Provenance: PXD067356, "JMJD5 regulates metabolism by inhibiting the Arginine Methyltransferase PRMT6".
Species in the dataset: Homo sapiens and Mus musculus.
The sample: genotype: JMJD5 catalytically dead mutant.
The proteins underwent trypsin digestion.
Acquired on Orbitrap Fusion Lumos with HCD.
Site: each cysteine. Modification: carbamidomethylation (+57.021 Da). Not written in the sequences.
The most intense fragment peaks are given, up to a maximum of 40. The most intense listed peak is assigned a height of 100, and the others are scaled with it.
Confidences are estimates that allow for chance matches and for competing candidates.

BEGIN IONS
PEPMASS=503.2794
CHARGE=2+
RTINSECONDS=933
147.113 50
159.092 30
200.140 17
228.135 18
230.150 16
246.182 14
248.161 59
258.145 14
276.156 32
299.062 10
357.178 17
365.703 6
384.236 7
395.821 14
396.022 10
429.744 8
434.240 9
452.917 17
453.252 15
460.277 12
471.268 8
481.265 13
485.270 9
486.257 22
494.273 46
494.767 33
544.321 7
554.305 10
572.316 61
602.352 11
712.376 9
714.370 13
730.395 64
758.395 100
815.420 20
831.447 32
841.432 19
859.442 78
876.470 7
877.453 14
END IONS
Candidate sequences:
1. RQVSTWTK: 0.99
Formula: C44H72N14O13 | Mass error: +3.9 ppm | Matched intensity: 63% | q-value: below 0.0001
Peak identities:
  758.395 b6
  859.442 b7
  572.316 b5
  248.161 y2
  147.113 y1
  494.273 parent-H2O++
  494.767 parent-NH3++
  831.447 a7
  159.092 immonium W
  841.432 b7-H2O
  228.135 int QV
  200.140 int QV-CO
  230.150 y2-H2O
  554.305 b5-H2O
  434.240 y3
  471.268 b4
  544.321 a5
  384.236 b3